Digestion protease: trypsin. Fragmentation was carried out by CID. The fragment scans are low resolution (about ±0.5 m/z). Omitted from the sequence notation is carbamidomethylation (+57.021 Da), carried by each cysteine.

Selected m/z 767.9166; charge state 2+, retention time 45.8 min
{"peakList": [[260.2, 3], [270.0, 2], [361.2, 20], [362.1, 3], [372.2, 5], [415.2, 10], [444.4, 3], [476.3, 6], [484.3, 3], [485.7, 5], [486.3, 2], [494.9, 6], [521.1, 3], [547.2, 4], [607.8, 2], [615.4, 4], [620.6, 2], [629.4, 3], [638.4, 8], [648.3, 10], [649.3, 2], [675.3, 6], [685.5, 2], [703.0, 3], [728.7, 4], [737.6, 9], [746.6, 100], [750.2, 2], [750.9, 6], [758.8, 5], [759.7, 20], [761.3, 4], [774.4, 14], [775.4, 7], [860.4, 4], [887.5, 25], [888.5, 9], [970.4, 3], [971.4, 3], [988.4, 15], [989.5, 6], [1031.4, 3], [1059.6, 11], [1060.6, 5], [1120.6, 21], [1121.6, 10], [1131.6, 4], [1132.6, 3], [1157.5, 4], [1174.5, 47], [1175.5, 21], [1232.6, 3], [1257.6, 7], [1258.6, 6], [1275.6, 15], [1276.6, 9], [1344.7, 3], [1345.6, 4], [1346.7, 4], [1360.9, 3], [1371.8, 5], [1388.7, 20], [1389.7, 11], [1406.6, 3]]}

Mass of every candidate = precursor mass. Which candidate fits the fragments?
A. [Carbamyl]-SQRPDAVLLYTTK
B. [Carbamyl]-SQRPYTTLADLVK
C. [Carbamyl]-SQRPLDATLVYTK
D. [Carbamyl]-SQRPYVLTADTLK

Option D: [Carbamyl]-SQRPYVLTADTLK.

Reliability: 0.85
Fragment ions:
260.2 y2
361.2 y3
362.1 y3 iso1
415.2 b3
476.3 y4
484.3 a4
547.2 y5
638.4 b11++
648.3 y6
649.3 y6 iso1
675.3 b5
703.0 y12++
759.7 precursor-NH3++
761.3 y7
774.4 b6
775.4 b6 iso1
887.5 b7
888.5 b7 iso1
970.4 b8-H2O
988.4 b8
989.5 b8 iso1
1059.6 b9
1060.6 b9 iso1
1120.6 y10
1121.6 y10 iso1
1157.5 b10-NH3
1174.5 b10
1175.5 b10 iso1
1257.6 b11-H2O
1275.6 b11
1276.6 b11 iso1
1371.8 b12-NH3
1388.7 b12
1389.7 b12 iso1